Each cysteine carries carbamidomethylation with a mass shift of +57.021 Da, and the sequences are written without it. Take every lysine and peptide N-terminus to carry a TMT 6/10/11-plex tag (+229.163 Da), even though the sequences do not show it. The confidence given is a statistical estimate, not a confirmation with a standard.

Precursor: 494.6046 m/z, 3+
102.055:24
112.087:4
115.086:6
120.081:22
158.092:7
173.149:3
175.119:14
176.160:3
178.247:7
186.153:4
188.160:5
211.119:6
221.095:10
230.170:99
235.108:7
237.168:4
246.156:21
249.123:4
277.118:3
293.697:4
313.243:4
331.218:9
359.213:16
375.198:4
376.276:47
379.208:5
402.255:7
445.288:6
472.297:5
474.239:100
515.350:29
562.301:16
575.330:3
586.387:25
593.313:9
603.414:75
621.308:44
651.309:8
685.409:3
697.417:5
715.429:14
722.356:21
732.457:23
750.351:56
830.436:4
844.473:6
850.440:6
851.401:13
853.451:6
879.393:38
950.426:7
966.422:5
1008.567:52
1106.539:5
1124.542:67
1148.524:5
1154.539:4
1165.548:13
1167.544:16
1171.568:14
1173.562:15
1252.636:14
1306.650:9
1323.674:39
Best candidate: EDFEEARK
How sure: confident, 99%
Next best: none in contention
Share of listed intensity explained: 68%
Bonds covered: 7 of 7
Measured neutral mass: 1480.792 Da
Residues the ladder does not order: none
Peak labels:
- imm. E, 102.055
- imm. R-NH3, 112.087
- imm. F, 120.081
- intact tag, 230.170
- FE-CO internal, 249.123
- FE internal, 277.118
- y3-NH3²⁺, 293.697
- a1, 331.218
- b1, 359.213
- y1, 376.276
- b2, 474.239
- y2-NH3, 515.350
- y7²⁺, 562.301
- y3-NH3, 586.387
- a3, 593.313
- y3, 603.414
- b3, 621.308
- y4-NH3, 715.429
- a4, 722.356
- y4, 732.457
- b4, 750.351
- y5-NH3, 844.473
- a5, 851.401
- b5, 879.393
- b6, 950.426
- y6, 1008.567
- b7, 1106.539

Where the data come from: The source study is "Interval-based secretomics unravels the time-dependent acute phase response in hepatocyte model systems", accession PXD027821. The sample was prepared from Homo sapiens. Secretomes dried, processed by SP3, digested with trypsin/LysC, TMT-labelled, pooled, high-pH reversed-phase fractionated into 8 fractions; nanoLC C18 50 cm, DDA on Q Exactive Plus or Orbitrap Fusion Lumos. Sample details: material: secretome (cell culture supernatant). Digestion protease: trypsin.